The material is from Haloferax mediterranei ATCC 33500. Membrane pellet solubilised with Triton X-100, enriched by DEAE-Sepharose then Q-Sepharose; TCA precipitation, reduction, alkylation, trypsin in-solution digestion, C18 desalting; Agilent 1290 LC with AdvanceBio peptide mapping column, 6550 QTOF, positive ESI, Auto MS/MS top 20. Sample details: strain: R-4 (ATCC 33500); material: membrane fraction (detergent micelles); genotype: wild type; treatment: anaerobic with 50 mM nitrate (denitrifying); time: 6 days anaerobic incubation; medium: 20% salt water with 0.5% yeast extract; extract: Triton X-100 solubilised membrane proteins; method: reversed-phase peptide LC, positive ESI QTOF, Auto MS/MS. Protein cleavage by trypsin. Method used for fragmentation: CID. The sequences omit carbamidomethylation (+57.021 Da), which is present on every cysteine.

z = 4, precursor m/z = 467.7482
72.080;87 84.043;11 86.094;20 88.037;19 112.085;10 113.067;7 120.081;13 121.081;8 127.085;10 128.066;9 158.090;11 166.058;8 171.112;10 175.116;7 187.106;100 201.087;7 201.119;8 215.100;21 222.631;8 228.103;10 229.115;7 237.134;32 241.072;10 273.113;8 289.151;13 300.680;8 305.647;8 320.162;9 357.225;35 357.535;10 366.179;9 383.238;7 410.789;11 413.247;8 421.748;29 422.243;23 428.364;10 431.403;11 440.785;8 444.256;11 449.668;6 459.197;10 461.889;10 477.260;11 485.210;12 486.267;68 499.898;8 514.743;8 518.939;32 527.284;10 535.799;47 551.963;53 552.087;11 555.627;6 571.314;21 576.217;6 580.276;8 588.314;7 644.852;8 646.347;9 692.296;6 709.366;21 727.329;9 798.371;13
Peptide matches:
* DVVHEFAVEEIRPTAR (prob. 99%)
Bonds covered: 12 of 15
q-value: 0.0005
Source protein: Acyl-CoA dehydrogenase (caiA, I3R844)
Species: Haloferax mediterranei
Neutral mass: 1866.964 Da
Fragment ions: [(72.080, "imm. V"), (86.094, "imm. L/I"), (112.085, "imm. R-NH3"), (120.081, "imm. F"), (158.090, "y1-NH3+"), (171.112, "AV internal"), (175.116, "y1+"), (187.106, "a2+"), (215.100, "b2+"), (222.631, "y4++"), (229.115, "VE internal"), (237.134, "VH internal"), (300.680, "y5++"), (357.225, "y6++"), (357.535, "y9+++"), (421.748, "y7++"), (444.256, "y4+"), (477.260, "y8-H2O++"), (485.210, "HEFA internal"), (486.267, "y8++"), (518.939, "y13+++"), (527.284, "y9-NH3++"), (535.799, "y9++"), (551.963, "y14+++"), (571.314, "y10++"), (580.276, "b5+"), (644.852, "y11++"), (709.366, "y12++"), (727.329, "b6+"), (798.371, "b7+")]